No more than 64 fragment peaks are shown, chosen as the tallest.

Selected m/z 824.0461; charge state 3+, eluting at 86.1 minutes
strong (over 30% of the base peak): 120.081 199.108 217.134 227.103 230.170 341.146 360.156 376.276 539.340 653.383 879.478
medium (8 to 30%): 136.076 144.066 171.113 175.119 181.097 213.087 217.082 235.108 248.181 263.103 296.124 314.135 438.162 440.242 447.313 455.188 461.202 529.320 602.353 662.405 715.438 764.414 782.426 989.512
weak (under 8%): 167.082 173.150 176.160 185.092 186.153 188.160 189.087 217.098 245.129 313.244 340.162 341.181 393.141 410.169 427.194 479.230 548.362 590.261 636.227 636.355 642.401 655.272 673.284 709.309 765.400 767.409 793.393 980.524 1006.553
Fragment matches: 120.081 (imm F), 136.076 (imm Y), 171.113 (int. TP-28), 181.097 (int. TP-18), 185.092 (int. PD-28), 189.087 (a2), 199.108 (int. TP), 213.087 (int. PD), 217.082 (b2), 217.134 (int. PF-28), 227.103 (int. PE), 230.170 (cleaved tag), 235.108 (int. FD-28), 245.129 (int. PF), 263.103 (int. FD), 296.124 (b3-18), 314.135 (b3), 341.146 (int. PEN), 360.156 (int. PFD), 376.276 (y1), 410.169 (int. FDF), 440.242 (y5^2), 455.188 (int. PENN), 461.202 (int. DTPF), 539.340 (y2), 636.355 (y3-17), 653.383 (y3), 673.284 (int. PDTPFD), 764.414 (y4-18), 765.400 (y4-17), 782.426 (y4), 879.478 (y5), 980.524 (y6)
Match: DTPENNPDTPFDFTPENYK(+229.16)
Probability correct: 90%
Other candidates: nothing close
PTMs: a TMT 6/10/11-plex tag on K19
Formula: C107[13C]4H157N24[15N]O39
Precursor error: -0.4 ppm
Explained intensity: 81%
Bond coverage: 8 of 18
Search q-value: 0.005
Protein's organism: Mus musculus
Measured neutral mass: 2469.116 Da
Order not fixed by the main ion series: D1-T2, E4-F13

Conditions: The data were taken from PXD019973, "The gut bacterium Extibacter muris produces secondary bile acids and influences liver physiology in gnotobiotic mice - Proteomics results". Material from Mus musculus was analysed. Experimental condition: material: liver. Proteins were digested with trypsin. These spectra were measured on Q Exactive HF.